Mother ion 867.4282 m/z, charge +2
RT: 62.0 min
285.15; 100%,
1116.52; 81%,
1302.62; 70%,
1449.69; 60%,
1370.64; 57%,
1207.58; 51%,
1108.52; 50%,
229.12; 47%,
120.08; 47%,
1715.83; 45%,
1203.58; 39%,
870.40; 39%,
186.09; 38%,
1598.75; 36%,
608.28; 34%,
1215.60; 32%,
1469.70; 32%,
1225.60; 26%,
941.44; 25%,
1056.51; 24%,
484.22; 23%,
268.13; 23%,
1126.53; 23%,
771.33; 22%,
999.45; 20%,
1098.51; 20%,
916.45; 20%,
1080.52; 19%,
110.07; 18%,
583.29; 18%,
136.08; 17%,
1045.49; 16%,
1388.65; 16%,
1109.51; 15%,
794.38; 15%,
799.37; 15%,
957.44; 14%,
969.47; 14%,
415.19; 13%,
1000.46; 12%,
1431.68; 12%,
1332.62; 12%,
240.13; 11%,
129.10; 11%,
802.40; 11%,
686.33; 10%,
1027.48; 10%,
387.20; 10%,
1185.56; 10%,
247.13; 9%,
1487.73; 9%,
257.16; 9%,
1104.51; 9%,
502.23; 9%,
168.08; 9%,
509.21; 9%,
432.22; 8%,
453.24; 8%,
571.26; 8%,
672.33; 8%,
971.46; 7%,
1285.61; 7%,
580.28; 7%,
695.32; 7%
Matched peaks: 247.13 y2; 802.40 y7; 916.45 y8; 1045.49 y9; 1116.52 y10; 1215.60 y11; 1302.62 y12; 1449.69 y13; 186.09 b2; 285.15 b3; 432.22 b4; 1126.53 b11; 1225.60 b12; 1388.65 b13; 1487.73 b14; 229.12 y2-H2O; 1027.48 y9-H2O; 1098.51 y10-H2O; 1285.61 y12-NH3; 1431.68 y13-H2O; 794.38 y15-H2O^2; 168.08 b2-H2O; 268.13 b3-NH3; 415.19 b4-NH3; 502.23 b5-NH3; 672.33 b7-NH3; 971.46 b10-H2O; 1108.52 b11-H2O; 1109.51 b11-NH3; 1207.58 b12-H2O; 1370.64 b13-H2O; 686.33 b13-NH3^2; 1469.70 b14-H2O; 1598.75 b15-H2O; 257.16 a3; 110.07 Imm-H; 120.08 Imm-F; 136.08 Imm-Y
What it could be: {"QGVFSVAENGHVYVEV": "99%"}
Precursor mass error: -0.1 ppm
Matched intensity: 69%
Bonds covered: 12 of 15
From protein: Transforming growth factor beta receptor type 3 (TGFBR3, A0A3Q1M0W4)
Position in protein: 619-634
Species: Bos taurus
Observed mass: 1732.842 Da

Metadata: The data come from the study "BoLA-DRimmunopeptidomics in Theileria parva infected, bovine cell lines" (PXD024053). Origin (species): Bos taurus. There was no protease digestion in this experiment.